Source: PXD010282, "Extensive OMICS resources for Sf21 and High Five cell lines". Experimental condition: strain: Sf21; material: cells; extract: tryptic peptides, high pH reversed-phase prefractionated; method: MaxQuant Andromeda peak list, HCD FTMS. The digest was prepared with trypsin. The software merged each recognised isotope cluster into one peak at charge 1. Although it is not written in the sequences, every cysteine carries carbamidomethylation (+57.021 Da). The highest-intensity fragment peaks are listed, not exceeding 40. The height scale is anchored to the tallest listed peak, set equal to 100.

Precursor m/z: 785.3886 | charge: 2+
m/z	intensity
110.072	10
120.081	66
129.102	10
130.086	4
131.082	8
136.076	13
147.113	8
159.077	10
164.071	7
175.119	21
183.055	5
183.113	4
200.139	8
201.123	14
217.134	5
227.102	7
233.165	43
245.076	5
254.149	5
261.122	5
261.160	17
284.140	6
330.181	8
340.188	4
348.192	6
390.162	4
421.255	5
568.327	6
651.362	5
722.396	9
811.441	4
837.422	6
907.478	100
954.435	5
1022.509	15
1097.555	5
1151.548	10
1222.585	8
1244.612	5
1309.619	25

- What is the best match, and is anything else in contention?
  FLSAEDPNQFFVR
Conf.: very high, 99%

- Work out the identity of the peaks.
  175.119 y1, 421.255 y3, 568.327 y4, 907.478 y7, 1022.509 y8, 1151.548 y9, 1222.585 y10, 1309.619 y11, 261.160 b2, 348.192 b3, 330.181 b3-H2O, 233.165 a2, 131.082 internal SA-CO, 159.077 internal SA, 183.113 internal LS-H2O, 201.123 internal LS, 245.076 internal ED, 120.081 imm(F)